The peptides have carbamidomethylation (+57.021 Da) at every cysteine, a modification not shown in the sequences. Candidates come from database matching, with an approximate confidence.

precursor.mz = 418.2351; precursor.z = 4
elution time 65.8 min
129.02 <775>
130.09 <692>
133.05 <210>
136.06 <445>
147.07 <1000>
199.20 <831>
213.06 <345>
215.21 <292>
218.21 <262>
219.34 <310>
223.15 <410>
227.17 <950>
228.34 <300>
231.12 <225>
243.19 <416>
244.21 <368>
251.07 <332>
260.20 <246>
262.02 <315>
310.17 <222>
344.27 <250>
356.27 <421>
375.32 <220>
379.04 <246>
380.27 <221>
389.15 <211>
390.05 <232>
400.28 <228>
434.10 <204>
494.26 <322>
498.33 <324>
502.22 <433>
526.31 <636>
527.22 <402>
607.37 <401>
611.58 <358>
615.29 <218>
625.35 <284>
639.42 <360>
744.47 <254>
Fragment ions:
y1	147.07
y2	218.21
y4	494.26
y5	607.37
y6	744.47
b2	227.17
b3	356.27
a2	199.20
Potential peptides:
- LLETIDQLHLEFAK [almost certain]
Modified residues: none | Cleavages seen: 7 of 13 | From protein: Alpha-actinin-2 (ACTN2, P35609) | Protein positions: 510-523 | Organism: Homo sapiens | Observed mass: 1668.911 Da

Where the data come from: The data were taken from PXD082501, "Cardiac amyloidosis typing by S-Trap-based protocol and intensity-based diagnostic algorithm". The sample under study is from Homo sapiens. Experimental condition: material: endomyocardial biopsy, amyloid-rich microdissected area; clinical group: cardiac amyloidosis; extract: S-Trap tryptic digest. Proteolytic enzyme: trypsin. Instrument: Orbitrap Fusion, HCD. Low-resolution MS/MS; allow 0.5 m/z on fragment masses.